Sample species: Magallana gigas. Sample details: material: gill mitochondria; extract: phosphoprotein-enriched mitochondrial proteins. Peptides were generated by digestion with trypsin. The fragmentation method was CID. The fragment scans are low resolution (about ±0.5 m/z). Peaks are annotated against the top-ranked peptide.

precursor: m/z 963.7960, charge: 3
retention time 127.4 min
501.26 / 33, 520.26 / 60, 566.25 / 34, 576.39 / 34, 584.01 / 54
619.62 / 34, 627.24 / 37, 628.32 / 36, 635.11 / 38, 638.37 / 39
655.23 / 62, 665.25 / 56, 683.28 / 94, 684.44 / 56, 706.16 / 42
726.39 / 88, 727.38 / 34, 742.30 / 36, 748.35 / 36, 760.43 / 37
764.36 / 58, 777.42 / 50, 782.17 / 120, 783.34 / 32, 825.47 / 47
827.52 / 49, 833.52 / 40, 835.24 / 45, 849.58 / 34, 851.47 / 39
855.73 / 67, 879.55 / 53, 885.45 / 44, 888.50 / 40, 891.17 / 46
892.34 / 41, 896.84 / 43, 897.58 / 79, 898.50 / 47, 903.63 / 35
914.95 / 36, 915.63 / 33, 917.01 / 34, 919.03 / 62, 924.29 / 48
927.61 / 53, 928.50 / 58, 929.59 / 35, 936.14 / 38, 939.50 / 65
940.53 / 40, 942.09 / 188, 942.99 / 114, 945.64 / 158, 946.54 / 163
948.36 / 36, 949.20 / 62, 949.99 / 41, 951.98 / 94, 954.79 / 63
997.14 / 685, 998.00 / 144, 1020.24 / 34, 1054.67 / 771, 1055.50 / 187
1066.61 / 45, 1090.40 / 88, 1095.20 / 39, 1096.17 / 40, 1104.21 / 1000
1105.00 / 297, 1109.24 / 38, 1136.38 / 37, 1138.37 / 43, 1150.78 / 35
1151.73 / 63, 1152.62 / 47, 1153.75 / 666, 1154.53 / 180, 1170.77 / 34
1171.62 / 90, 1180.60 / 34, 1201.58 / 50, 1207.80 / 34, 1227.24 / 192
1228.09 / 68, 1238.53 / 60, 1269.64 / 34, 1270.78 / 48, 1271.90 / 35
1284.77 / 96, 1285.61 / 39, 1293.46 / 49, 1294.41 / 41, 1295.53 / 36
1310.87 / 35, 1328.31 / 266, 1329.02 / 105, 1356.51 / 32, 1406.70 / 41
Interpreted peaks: b6 at 683.28, y6 at 726.39, y6 isotope at 727.38, b14-H2O++ or b7 at 782.17, y7 at 825.47, y18++ at 997.14, y9 or y19++ at 1054.67, y20++ at 1104.21, y21++ at 1153.75, b10 at 1180.60, y22++ at 1227.24, y11 at 1238.53, y23++ at 1284.77, y24++ at 1328.31
Peptide: YASDFVVDPWGLETASPNDVHLQSNK
Match confidence: 0.99
Mods: none; Molecular formula: C129H189N33O43; Monoisotopic mass: 2888.3617 Da; Share of listed intensity explained: 45%; Backbone bonds with an ion: 10 of 25; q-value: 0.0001; Observed mass: 2888.366 Da